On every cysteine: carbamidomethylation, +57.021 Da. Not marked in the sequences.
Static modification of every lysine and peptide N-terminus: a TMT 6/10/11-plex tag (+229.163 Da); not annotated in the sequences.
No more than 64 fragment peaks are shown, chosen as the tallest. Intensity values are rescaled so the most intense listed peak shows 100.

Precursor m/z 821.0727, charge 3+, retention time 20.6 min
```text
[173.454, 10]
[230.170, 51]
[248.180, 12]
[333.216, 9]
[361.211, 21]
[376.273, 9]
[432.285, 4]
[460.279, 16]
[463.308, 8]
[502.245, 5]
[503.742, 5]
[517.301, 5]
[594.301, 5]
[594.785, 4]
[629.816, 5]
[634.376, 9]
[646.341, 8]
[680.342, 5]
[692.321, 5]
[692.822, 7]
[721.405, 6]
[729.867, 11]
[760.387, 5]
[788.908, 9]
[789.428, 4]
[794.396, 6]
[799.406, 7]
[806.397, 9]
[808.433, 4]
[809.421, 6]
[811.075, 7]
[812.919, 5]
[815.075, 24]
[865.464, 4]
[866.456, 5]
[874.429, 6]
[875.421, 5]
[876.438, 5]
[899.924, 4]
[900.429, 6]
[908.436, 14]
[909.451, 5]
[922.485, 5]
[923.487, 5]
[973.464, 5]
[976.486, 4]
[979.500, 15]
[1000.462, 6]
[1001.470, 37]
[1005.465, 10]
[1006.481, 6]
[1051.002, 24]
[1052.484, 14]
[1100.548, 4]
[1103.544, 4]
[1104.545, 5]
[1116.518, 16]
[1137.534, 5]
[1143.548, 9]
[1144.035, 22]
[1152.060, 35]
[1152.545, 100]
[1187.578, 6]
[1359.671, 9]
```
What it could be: no reliable match

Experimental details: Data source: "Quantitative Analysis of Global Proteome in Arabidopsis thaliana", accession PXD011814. The sample derives from Arabidopsis thaliana. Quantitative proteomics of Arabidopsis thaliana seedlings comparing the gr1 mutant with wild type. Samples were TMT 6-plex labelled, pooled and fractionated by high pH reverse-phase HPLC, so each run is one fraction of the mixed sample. Sample details: material: seedling. The sample was digested using trypsin. Fragment spectra were generated by HCD and measured on Q Exactive.